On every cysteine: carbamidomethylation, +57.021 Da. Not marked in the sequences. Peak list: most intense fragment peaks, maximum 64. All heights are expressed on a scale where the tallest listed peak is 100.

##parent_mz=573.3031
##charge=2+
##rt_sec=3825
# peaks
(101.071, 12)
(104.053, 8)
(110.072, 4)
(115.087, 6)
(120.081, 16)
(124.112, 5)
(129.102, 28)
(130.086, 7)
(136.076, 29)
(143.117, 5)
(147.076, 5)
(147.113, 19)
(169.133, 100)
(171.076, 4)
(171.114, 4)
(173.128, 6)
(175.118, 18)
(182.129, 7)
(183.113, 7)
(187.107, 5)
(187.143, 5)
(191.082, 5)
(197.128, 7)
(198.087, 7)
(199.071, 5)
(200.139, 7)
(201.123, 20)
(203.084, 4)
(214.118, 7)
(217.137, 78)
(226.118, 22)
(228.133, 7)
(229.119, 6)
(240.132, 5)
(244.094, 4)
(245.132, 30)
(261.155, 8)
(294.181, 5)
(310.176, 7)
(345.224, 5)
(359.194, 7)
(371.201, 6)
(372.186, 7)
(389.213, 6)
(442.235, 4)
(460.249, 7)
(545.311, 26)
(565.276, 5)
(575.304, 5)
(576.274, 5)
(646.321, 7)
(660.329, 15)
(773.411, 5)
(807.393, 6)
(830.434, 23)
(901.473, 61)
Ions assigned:
Q immonium	101.071
M immonium	104.053
y1-H2O	129.102
y1-NH3	130.086
internal GL-CO	143.117
y1	147.113
internal GL	171.114
internal VQ-CO	200.139
internal LD-CO	201.123
internal MA	203.084
a2	217.137
internal VQ	228.133
internal LD	229.119
b2	245.132
y2	261.155
y3-H2O	371.201
y3-NH3	372.186
y3	389.213
y9-H2O^2	442.235
y6	660.329
y7	773.411
y8	830.434
y9	901.473
ID: LMAGLDGVQNK [almost certain]
PTMs: none
Mass error: +0.5 ppm
Share of listed intensity explained: 50%
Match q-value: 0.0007
Precursor neutral mass: 1144.592 Da
Peptide ends: one end was not made by the enzyme

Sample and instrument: Peptides were produced with trypsin as the protease. Spectra from Q Exactive HF, fragmentation method HCD.